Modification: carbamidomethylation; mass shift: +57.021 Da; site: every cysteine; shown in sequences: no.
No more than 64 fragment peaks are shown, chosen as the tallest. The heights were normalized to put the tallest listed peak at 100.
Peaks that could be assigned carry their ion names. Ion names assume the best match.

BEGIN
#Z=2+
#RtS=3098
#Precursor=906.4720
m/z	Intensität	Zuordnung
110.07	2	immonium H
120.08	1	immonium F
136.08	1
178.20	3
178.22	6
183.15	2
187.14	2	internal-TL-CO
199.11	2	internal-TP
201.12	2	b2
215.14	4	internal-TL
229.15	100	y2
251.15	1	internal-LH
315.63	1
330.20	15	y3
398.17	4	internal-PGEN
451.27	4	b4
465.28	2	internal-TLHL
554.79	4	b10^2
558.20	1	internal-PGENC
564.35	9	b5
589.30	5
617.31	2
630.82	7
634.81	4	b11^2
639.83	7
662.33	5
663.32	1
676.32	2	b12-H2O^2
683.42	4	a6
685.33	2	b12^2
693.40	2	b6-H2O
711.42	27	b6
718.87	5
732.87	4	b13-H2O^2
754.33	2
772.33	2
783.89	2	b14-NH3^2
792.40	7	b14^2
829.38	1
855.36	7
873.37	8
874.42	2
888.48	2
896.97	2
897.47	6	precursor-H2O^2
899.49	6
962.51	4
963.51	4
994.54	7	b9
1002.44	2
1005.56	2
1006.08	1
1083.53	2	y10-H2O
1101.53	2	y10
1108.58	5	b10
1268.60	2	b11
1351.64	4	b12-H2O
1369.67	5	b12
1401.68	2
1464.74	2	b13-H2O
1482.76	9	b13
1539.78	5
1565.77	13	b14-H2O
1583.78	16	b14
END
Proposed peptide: VTLHLFPGENCTLTPL (firm)
Intensity explained: 74%
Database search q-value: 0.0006
Observed mass: 1810.929 Da
Residues whose order the peaks leave open: V1-T2, L3-H4, P7-E9, P15-L16

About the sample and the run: Experimental condition: run type: standard; material: synthetic tryptic peptide pool. Note that the data were acquired on Orbitrap Fusion ETD with HCD fragmentation. No biological sample was used; the peptides were synthesised.